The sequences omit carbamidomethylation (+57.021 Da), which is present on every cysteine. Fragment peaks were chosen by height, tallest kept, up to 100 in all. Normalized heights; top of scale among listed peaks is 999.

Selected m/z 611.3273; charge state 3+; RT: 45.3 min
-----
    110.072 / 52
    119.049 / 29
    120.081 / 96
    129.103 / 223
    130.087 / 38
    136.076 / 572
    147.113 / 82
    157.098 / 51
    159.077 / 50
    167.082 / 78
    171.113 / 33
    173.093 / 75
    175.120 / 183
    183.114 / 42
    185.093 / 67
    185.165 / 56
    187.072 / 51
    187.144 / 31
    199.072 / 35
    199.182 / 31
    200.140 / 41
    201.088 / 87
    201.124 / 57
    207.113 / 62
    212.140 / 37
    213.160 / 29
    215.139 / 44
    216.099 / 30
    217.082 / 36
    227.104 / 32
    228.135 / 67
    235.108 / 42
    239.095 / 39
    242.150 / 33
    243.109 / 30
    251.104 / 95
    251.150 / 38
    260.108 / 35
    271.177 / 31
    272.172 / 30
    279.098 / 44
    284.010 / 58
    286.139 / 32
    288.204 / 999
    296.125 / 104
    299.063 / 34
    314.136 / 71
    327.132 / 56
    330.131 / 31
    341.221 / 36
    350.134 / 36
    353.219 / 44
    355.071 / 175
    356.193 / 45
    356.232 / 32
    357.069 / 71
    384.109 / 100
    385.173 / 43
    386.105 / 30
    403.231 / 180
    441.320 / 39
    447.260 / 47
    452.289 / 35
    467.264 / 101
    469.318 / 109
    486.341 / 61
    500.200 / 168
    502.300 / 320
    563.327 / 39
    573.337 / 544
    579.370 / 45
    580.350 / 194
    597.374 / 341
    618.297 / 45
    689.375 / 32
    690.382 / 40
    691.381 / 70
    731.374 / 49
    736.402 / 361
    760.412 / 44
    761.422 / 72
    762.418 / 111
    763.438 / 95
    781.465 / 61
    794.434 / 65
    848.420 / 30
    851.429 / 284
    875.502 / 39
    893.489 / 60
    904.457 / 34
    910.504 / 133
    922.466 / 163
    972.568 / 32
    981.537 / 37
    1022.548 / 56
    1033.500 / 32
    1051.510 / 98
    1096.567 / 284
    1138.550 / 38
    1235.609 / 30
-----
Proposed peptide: KLNIQPSEADYAVDIR
Probability: 99%
Explained intensity: 70%
Cleavages seen: 13 of 15
Protein match: UDP-glucose:glycoprotein glucosyltransferase 1 (UGGT1, Q9NYU2)
Species: Homo sapiens
Residues whose order the peaks leave open: K1-N3
Assigned peaks:
ion	m/z
y1	175.120
y2	288.204
y3	403.231
y4	502.300
y5	573.337
y6	736.402
y7	851.429
y8	922.466
y9	1051.510
y10	1138.550
y11^2	618.297
b3	356.232
b4	469.318
b5	597.374
b7	781.465
b8	910.504
b9	981.537
b10	1096.567
y2-NH3	271.177
y8-H2O	904.457
y9-H2O	1033.500
b4-NH3	452.289
b5-NH3	580.350
a4	441.320
internal-PS-CO	157.098
internal-AD-CO	159.077
internal-PS-H2O	167.082
internal-AV	171.113
internal-EA-CO	173.093
internal-PS	185.093
internal-AD	187.072
internal-SE-H2O	199.072
internal-LN-CO	200.140
internal-EA	201.088
internal-YA-CO	207.113
internal-SE	217.082
internal-LN	228.135
internal-YA	235.108
internal-IQ	242.150
internal-DY-CO	251.104
internal-DY	279.098
internal-AVD	286.139
internal-PSE-H2O	296.125
internal-PSE	314.136
internal-LNI	341.221
internal-ADY	350.134
internal-NIQ	356.193
internal-PSEA	385.173
internal-PSEAD	500.200
immonium Y	136.076

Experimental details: The sample was obtained from Homo sapiens. Precursors were fragmented using HCD.